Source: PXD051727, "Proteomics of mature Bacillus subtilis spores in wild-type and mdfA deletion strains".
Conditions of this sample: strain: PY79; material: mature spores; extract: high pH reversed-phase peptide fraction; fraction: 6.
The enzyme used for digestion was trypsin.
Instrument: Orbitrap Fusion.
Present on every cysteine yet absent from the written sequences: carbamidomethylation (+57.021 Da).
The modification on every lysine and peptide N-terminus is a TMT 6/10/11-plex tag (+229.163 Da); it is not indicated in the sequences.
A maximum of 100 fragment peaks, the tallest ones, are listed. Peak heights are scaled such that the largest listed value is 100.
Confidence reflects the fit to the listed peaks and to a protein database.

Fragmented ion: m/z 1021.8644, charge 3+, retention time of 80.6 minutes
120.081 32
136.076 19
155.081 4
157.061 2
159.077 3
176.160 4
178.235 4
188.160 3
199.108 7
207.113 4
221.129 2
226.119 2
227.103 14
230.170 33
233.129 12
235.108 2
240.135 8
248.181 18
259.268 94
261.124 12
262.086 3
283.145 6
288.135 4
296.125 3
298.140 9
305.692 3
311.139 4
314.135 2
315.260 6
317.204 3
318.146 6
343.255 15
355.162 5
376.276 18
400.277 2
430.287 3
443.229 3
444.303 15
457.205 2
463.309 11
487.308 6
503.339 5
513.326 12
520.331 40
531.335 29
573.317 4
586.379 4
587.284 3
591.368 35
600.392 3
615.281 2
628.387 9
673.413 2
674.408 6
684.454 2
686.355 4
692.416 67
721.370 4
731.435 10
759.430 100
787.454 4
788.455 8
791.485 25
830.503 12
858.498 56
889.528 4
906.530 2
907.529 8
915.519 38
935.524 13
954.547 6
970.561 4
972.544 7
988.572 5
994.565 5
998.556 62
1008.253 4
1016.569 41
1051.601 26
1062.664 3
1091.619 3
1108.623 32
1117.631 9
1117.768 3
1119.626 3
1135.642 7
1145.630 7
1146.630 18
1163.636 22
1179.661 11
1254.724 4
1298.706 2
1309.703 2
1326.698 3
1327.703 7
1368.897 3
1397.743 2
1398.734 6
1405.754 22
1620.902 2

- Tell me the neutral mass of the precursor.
  3062.571 Da; that is (m/z − 1.00728) times 3.

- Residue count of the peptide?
  Length: 26 residues.

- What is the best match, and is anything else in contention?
  ITSPMVGTFYASSSPEAGPYVTAGSK [0.99]

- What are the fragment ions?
  b5 at 759.430, y5 at 692.416, b8-H2O at 998.556, b6 at 858.498, b8 at 1016.569, y3 at 520.331, b7 at 915.519, y4 at 591.368, intact tag at 230.170, F immonium at 120.081, y9 at 1108.623, b3 at 531.335, y8 at 1051.601, y6 at 791.485, b9 at 1163.636, y12 at 1405.754, Y immonium at 136.076, y1 at 376.276, b1 at 343.255, b2 at 444.303, int(PE) at 227.103, a6 at 830.503, int(PY-CO) at 233.129, b3-H2O at 513.326, int(PY) at 261.124, y2 at 463.309, y10 at 1179.661, a5 at 731.435, int(PEA) at 298.140, b4 at 628.387, b9-H2O at 1145.630, int(PE-CO) at 199.108, a9 at 1135.642, int(FY-CO) at 283.145, int(GPY) at 318.146, y5-H2O at 674.408, a1 at 315.260, y7 at 954.547, a8 at 988.572, a3 at 503.339, int(PEAG) at 355.162, int(GP) at 155.081, int(FY) at 311.139, int(YA-CO) at 207.113, a4 at 600.392, int(GT) at 159.077, int(SPE-H2O) at 296.125, b10 at 1326.698, int(SPE) at 314.135, int(PEAGPY) at 615.281, int(AGP) at 226.119, b11 at 1397.743, int(YA) at 235.108, a10 at 1298.706

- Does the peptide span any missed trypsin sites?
  None.

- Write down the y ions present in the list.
  y1, y2, y3, y4, y5, y6, y7, y8, y9, y10 and y12.

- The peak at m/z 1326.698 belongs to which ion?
  Peak m/z 1326.698 -> b10: the first 10 residues (ITSPMVGTFY), charge 1+.